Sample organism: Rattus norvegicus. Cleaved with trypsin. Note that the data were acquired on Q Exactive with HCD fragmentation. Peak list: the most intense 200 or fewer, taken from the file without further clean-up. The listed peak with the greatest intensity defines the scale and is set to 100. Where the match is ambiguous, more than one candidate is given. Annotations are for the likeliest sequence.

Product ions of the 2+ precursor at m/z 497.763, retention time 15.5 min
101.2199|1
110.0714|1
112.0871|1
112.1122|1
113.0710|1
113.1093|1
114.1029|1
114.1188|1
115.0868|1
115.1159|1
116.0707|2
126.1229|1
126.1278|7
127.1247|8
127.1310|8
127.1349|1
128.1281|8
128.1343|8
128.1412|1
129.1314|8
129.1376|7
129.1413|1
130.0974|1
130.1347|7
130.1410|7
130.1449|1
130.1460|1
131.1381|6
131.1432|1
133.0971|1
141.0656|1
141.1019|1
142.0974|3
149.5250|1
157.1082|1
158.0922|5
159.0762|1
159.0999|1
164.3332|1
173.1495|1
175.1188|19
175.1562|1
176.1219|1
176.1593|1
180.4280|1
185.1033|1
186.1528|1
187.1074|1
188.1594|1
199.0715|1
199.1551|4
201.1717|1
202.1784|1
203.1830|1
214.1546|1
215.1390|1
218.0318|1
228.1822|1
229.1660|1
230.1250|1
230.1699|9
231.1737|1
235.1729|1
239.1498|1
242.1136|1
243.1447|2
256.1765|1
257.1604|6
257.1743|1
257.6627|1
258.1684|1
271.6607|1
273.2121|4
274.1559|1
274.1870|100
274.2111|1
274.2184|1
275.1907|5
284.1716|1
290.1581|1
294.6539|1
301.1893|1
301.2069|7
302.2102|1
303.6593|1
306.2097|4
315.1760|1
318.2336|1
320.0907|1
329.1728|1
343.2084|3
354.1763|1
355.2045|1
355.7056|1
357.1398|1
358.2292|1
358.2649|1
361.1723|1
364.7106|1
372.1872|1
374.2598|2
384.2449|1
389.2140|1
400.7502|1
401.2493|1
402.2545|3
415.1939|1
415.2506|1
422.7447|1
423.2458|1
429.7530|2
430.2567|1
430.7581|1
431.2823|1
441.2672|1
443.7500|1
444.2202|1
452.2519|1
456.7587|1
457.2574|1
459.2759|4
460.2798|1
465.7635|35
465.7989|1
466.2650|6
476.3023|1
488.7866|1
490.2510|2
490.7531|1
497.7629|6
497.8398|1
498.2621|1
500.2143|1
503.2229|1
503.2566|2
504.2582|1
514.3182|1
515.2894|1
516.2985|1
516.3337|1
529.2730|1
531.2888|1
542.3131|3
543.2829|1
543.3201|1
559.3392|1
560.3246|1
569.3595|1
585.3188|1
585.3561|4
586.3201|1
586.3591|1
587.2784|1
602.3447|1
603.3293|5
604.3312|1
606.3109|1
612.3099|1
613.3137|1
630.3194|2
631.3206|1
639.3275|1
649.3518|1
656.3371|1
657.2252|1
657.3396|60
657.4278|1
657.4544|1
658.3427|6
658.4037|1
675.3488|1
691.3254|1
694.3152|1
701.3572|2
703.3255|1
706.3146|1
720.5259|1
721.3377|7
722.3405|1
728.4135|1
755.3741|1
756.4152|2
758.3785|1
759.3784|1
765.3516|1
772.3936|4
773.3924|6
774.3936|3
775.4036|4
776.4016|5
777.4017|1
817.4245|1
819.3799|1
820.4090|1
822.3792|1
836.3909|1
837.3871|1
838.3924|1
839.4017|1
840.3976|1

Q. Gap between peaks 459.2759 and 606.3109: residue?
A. gap=147.0350; residue=methionine (M) with oxidation; residue mass=147.0354

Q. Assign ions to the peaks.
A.
- 175.1188: y1
- 274.1870: y2
- 389.2140: y3
- 694.3152: y6
- 301.2069: b1
- 402.2545: b2
- 459.2759: b3
- 606.3109: b4
- 721.3377: b5
- 820.4090: b6
- 157.1082: y1-H2O
- 158.0922: y1-NH3
- 256.1765: y2-H2O
- 257.1604: y2-NH3
- 372.1872: y3-NH3
- 529.2730: y5-CH4SO
- 630.3194: y6-CH4SO
- 384.2449: b2-H2O
- 441.2672: b3-H2O
- 542.3131: b4-CH4SO
- 657.3396: b5-CH4SO
- 703.3255: b5-H2O
- 273.2121: a1
- 374.2598: a2
- 431.2823: a3
- 465.7635: precursor-CH4SO++
- 497.7629: precursor++
- 141.0656: int(TG-H2O)
- 159.0762: int(TG)
- 320.0907: int(GM(ox)D)
- 112.0871: R-NH3 immonium
- 230.1699: whole tag
- 126.1229: reporter
- 126.1278: reporter
- 127.1247: reporter
- 127.1310: reporter
- 127.1349: reporter
- 128.1281: reporter
- 128.1343: reporter
- 128.1412: reporter
- 129.1314: reporter
- 129.1376: reporter
- 129.1413: reporter
- 130.1347: reporter
- 130.1410: reporter
- 130.1449: reporter
- 130.1460: reporter
- 131.1381: reporter
- 131.1432: reporter
- 176.1219: y1 isotope
- 231.1737: whole tag isotope
- 275.1907: y2 isotope
- 302.2102: b1 isotope
- 460.2798: b3 isotope
- 466.2650: precursor-CH4SO++ isotope
- 498.2621: precursor++ isotope
- 543.3201: b4-CH4SO isotope
- 631.3206: y6-CH4SO isotope
- 658.3427: b5-CH4SO isotope
- 722.3405: b5 isotope

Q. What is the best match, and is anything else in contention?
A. (tmt)-ATGM(ox)DVR
Match probability: 99%

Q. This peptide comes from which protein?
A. Caspase-7 (Casp7, A6JI19), residues 81 to 87.